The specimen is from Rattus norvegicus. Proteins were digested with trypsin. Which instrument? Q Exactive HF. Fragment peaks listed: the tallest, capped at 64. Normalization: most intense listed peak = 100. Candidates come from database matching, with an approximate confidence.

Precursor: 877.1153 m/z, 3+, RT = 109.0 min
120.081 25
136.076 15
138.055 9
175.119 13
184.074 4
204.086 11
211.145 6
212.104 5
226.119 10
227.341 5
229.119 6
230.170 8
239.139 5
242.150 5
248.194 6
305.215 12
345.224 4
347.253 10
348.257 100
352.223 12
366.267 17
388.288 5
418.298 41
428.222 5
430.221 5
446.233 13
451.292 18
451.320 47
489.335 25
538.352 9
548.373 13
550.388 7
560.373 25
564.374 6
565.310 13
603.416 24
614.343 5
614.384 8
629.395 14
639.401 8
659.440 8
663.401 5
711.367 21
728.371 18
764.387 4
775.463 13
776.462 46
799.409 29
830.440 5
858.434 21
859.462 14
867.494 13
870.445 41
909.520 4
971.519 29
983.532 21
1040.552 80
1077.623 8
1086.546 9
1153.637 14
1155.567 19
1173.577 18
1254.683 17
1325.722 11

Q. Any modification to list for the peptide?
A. Yes. The peptide carries the following: a TMTpro tag on the N-terminus and trioxidation on C4.

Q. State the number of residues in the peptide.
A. 22 residues long.

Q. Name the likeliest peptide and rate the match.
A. [+304.2071]-LAAC[+47.9847]FLDSMATLGLAAYGYGIR
Confidence in the match: highly likely, 90%

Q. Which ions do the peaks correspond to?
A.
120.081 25 imm F
136.076 15 imm Y
138.055 9 unknown
175.119 13 y1
184.074 4 unknown
204.086 11 unknown
211.145 6 unknown
212.104 5 unknown
226.119 10 unknown
227.341 5 unknown
229.119 6 int LD
230.170 8 unknown
239.139 5 unknown
242.150 5 int GLA
248.194 6 unknown
305.215 12 cleaved tag
345.224 4 y3
347.253 10 unknown
348.257 100 unknown
352.223 12 unknown
366.267 17 unknown
388.288 5 unknown
418.298 41 b1
428.222 5 unknown
430.221 5 unknown
446.233 13 unknown
451.292 18 unknown
451.320 47 unknown
489.335 25 b2
538.352 9 unknown
548.373 13 unknown
550.388 7 unknown
560.373 25 b3
564.374 6 unknown
565.310 13 y5
603.416 24 unknown
614.343 5 unknown
614.384 8 unknown
629.395 14 unknown
639.401 8 unknown
659.440 8 unknown
663.401 5 unknown
711.367 21 b4
728.371 18 y6
764.387 4 unknown
775.463 13 unknown
776.462 46 unknown
799.409 29 y7
830.440 5 a5
858.434 21 b5
859.462 14 unknown
867.494 13 unknown
870.445 41 y8
909.520 4 unknown
971.519 29 b6
983.532 21 y9
1040.552 80 y10
1077.623 8 unknown
1086.546 9 b7
1153.637 14 y11
1155.567 19 b8-18
1173.577 18 b8
1254.683 17 y12
1325.722 11 y13

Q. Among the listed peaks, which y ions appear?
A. y1, y3, y5, y6, y7, y8, y9, y10, y11, y12 and y13.

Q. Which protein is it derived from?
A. Glycogen phosphorylase, muscle form (Pygm, P09812), residues 140 to 161; the same sequence is also encoded elsewhere (other genes: 3).